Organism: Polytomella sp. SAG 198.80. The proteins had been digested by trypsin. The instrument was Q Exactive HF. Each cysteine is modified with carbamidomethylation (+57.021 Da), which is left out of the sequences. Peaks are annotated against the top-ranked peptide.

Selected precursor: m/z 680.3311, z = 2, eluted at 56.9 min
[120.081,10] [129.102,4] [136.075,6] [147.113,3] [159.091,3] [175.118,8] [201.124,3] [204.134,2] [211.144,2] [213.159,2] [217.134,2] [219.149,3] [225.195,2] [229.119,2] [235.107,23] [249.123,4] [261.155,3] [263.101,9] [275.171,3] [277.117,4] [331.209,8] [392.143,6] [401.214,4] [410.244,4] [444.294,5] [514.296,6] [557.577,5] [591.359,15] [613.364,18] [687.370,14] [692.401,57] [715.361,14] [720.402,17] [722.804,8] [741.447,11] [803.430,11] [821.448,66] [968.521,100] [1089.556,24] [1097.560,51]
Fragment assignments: 175.118: y1, 331.209: y3, 444.294: y4, 591.359: y5, 692.401: y6, 821.448: y7, 968.521: y8, 1097.560: y9, 263.101: b2, 392.143: b3, 803.430: y7-H2O, 235.107: a2, 249.123: internal-TF, 277.117: internal-FE, 120.081: imm(F)
Peptide: DFEFETFLGVR
Confidence: 99%
Mods: none
Chemical formula: C64H90N14O19
Precursor error: -2.2 ppm
Share of listed intensity explained: 69%
Order not fixed by the main ion series: D1-F2, G9-V10